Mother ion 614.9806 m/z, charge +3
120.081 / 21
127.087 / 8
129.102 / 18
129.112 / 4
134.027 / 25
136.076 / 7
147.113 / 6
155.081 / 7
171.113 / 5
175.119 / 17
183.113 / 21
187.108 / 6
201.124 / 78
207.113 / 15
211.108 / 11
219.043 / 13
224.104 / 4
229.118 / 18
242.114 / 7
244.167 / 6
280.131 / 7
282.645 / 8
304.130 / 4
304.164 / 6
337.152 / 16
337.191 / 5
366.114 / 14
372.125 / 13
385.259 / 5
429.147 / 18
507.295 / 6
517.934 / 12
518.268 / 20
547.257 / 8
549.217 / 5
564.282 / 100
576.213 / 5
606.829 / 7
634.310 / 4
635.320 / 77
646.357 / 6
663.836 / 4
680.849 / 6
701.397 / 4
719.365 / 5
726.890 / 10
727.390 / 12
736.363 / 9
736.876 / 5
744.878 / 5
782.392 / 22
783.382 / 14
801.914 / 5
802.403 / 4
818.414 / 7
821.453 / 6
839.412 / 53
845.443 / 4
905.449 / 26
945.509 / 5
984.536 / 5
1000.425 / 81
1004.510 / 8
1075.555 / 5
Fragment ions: 147.113 (y1 +K), 244.167 (y2 +P), 646.357 (y5 +IKC(cm)), 818.414 (y7 +GD), 905.449 (y8 +S), 1004.510 (y9 +V), 1075.555 (y10 +A), 680.849 (y13^2 +GDL), 744.878 (y14^2 +Q), 155.081 (b2 +GP), 242.114 (b3 +S), 839.412 (b9), 129.102 (y1-H2O), 736.363 (y14-NH3^2), 224.104 (b3-H2O), 337.191 (b4-H2O), 127.087 (a2)
Hits:
- GPSLQGDLAVSGDIKC(cm)PK | secure
Mods: carboxymethylation on C16
Mass error: +0.4 ppm
Explained intensity: 20%
Protein's organism: Homo sapiens
Observed mass: 1841.920 Da
Order not fixed by the main ion series: G1-P2, G6-L8, G12-D13, I14-C16
Further peaks fit a co-eluting peptide: EVC(cm)GFAPYER [z=2] - 175.119 (y1), 229.118 (b2), 304.164 (y2), 564.282 (y4), 635.320 (y5), 782.392 (y6), 1000.425 (y8)

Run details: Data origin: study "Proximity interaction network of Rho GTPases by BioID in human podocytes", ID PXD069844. The sample was taken from Homo sapiens. Sample details: material: immortalized podocytes, streptavidin pulldown; treatment: BioID bait Cdc42; genotype: wild type. Digest: trypsin. Note that the instrument was Orbitrap Fusion.